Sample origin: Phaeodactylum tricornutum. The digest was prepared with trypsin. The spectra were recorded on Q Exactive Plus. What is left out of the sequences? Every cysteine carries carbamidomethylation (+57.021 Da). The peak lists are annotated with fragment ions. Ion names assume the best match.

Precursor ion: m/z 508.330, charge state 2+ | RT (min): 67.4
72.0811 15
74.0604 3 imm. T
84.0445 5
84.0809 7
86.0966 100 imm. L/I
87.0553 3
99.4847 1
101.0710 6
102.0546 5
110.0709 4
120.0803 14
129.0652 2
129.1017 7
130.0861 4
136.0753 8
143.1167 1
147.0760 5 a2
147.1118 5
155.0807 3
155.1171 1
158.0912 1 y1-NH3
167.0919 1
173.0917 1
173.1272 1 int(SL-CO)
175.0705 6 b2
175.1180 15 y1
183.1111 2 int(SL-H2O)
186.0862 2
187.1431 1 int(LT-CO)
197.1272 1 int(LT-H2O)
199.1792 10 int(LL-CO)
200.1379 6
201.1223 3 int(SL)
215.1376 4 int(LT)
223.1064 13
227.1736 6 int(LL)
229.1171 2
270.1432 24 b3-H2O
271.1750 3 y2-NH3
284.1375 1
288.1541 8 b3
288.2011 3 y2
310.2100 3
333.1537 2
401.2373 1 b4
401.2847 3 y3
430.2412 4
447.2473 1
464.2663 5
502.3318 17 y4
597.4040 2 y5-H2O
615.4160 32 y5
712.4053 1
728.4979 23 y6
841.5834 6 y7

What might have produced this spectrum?
SSLLLTLLR, almost certain, 99%